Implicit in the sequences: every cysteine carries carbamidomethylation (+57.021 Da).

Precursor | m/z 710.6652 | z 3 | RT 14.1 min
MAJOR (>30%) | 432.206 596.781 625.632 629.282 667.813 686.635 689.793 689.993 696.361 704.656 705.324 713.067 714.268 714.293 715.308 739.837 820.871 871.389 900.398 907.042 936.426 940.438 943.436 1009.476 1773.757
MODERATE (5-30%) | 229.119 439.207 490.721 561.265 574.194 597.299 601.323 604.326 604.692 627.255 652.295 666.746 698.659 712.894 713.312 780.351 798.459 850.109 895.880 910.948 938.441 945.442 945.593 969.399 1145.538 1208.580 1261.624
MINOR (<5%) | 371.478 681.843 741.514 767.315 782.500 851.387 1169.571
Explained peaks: 652.30 -> y_5, 780.35 -> y_6, 851.39 -> y_7, 938.44 -> y_8, 1009.48 -> y_9, 943.44 -> y_16^2, 871.39 -> b_7, 561.27 -> b_9^2, 596.78 -> b_10^2, 739.84 -> b_13^2, 820.87 -> y_14-NH3^2, 704.66 -> p-H2O^3
Sequence: MIIDTHCHLASAQFDQSR
Match confidence: very likely
Molecular formula: C89H140N28O29S2 | Error: -2.1 ppm | Explained intensity: 28% | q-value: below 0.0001 | Protein match: TatD-related deoxyribonuclease (Amuc_0822, B2UQC0)

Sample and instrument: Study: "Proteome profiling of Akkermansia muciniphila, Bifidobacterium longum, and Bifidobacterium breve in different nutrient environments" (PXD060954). The sample is from Akkermansia muciniphila ATCC BAA-835. Sample details: strain: ATCC BAA-835; treatment: monoculture; medium: BHI base medium; material: cell pellet; time: 24 h. The protease used was trypsin. Instrument of acquisition: timsTOF Pro.